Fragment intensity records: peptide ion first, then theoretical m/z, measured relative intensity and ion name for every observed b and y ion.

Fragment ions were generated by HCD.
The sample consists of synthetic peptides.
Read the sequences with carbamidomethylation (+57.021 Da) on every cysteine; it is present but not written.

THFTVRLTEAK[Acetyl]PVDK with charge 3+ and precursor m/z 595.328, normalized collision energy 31
147.113 7 y1
239.114 36 b2
262.140 12 y2
386.182 6 b3
458.261 15 y4
578.809 1 b10²⁺
628.366 2 y5
649.377 2 y11²⁺
663.862 7 b11²⁺
699.404 2 y6
699.901 22 y12²⁺
773.435 100 y13²⁺
828.446 3 y7
841.965 1 y14²⁺
929.494 2 y8
1042.578 2 y9
1156.611 2 b10
1326.716 3 b11

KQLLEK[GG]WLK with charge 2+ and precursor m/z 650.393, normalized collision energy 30
147.113 37 y1
257.161 15 b2
260.197 19 y2
370.245 18 b3
446.276 18 y3
483.329 14 b4
520.798 6 b7²⁺
577.340 25 b8²⁺
586.345 5 y8²⁺
612.372 10 b5
688.414 26 y4
817.457 33 y5
854.509 9 b6
930.541 52 y6
1040.589 12 b7
1043.625 100 y7
1153.673 23 b8
1171.683 48 y8

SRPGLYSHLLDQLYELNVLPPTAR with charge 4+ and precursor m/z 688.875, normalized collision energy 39
175.119 10 y1
222.632 3 y4²⁺
244.140 5 b2
271.158 15 y5²⁺
347.204 1 y3
444.257 16 y4
449.730 12 b8²⁺
506.272 14 b9²⁺
511.299 2 b5
541.309 100 y5
562.814 9 b10²⁺
620.328 28 b11²⁺
629.332 11 b16³⁺
654.393 28 y6
674.362 4 b6
684.357 55 b12²⁺
700.369 1 b18³⁺
740.899 37 b13²⁺
753.462 8 y7
761.394 7 b7
822.431 10 b14²⁺
867.505 9 y8
886.952 18 b15²⁺
898.453 6 b8
943.494 4 b16²⁺
980.589 2 y9
1011.537 6 b9
1124.621 6 b10
1239.648 7 b11
1480.791 1 b13

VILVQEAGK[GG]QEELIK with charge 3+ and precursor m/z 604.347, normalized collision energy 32
147.113 46 y1
187.144 8 y3²⁺
213.160 100 b2
260.197 38 y2
326.244 22 b3
373.281 15 y3
501.285 4 y7²⁺
502.324 15 y4
529.796 5 y8²⁺
565.314 12 y9²⁺
629.836 6 y10²⁺
631.366 18 y5
693.865 13 y11²⁺
743.399 23 y12²⁺
759.425 28 y6
799.941 33 y13²⁺
1001.563 12 y7
1058.584 56 y8
1129.621 49 y9
1258.664 49 y10
1386.722 10 y11

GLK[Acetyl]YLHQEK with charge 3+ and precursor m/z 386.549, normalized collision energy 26
147.113 8 y1
171.113 10 b2
271.140 6 y4²⁺
276.155 4 y2
327.682 4 y5²⁺
341.218 7 b3
404.214 10 y3
409.214 18 y6²⁺
494.267 100 y7²⁺
541.273 26 y4
550.809 3 y8²⁺
654.357 27 y5
817.420 15 y6

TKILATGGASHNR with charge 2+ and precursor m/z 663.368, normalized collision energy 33
175.119 6 y1
230.150 70 b2
289.162 6 y2
343.234 54 b3
400.194 4 y8²⁺
426.221 3 y3
435.712 4 y9²⁺
456.318 24 b4
492.254 6 y10²⁺
513.253 6 y4
527.355 16 b5
548.797 14 y11²⁺
584.290 5 y5
612.844 10 y12²⁺
628.403 5 b6
641.311 13 y6
685.424 3 b7
698.333 53 y7
799.381 82 y8
870.418 92 y9
983.502 100 y10
1037.574 2 b11
1096.586 52 y11
1151.617 2 b12

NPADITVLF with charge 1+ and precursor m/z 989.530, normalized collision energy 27
212.103 14 b2
279.170 3 y2
283.140 10 b3
398.167 100 b4
479.286 1 y4
511.251 59 b5
612.299 51 b6
711.367 40 b7
824.451 19 b8
875.487 3 y8

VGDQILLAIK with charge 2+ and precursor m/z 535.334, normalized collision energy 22
147.113 54 y1
157.097 40 b2
260.197 25 y2
272.124 30 b3
331.234 52 y3
399.776 6 y7²⁺
400.183 34 b4
444.318 47 y4
457.289 31 y8²⁺
485.800 10 y9²⁺
513.267 36 b5
557.402 99 y5
626.351 22 b6
670.486 63 y6
739.435 18 b7
798.545 29 y7
810.472 20 b8
913.572 48 y8
923.556 25 b9
970.593 100 y9

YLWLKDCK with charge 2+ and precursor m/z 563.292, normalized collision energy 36
147.113 12 y1
277.155 28 b2
307.143 100 y2
422.170 59 y3
425.218 20 y6²⁺
463.234 12 b3
481.760 13 y7²⁺
550.265 75 y4
576.318 5 b4
663.349 75 y5
819.440 6 b6
849.429 94 y6
962.513 12 y7